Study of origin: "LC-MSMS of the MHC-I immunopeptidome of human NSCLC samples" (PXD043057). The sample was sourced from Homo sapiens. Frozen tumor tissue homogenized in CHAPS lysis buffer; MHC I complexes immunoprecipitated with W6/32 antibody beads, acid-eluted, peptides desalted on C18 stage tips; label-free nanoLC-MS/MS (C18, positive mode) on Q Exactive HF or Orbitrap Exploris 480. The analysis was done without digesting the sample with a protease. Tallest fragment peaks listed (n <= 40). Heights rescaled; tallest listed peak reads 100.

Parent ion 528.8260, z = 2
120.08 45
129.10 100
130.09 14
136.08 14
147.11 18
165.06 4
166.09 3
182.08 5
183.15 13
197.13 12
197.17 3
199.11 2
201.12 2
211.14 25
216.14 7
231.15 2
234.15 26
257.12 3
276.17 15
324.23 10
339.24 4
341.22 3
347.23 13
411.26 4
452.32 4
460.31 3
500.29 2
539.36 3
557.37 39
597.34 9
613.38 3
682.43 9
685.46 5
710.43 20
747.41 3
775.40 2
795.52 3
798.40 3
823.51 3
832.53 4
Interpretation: [Gln->pyro-Glu]-QIFKPIISK - 0.99
Calculated monoisotopic mass: 1055.6379 Da
Mass error: -0.4 ppm
Bonds covered: 7 of 8
Protein: Histone deacetylase 2 (HDAC2, Q92769)
Location: 240-248
Ion assignments: y1 = 147.11, y2 = 234.15, y3 = 347.23, y4 = 460.31, y5 = 557.37, y6 = 685.46, y7 = 832.53, b4 = 500.29, b5 = 597.34, b6 = 710.43, b7 = 823.51, y1-H2O = 129.10, y1-NH3 = 130.09, y2-H2O = 216.14, y5-H2O = 539.36, a2 = 197.13, a6 = 682.43, a7 = 795.52, PI-CO internal = 183.15, IS internal = 201.12, PI internal = 211.14, FK internal = 276.17, PII internal = 324.23, KPI internal = 339.24, PIIS internal = 411.26, KPII internal = 452.32, Imm-F = 120.08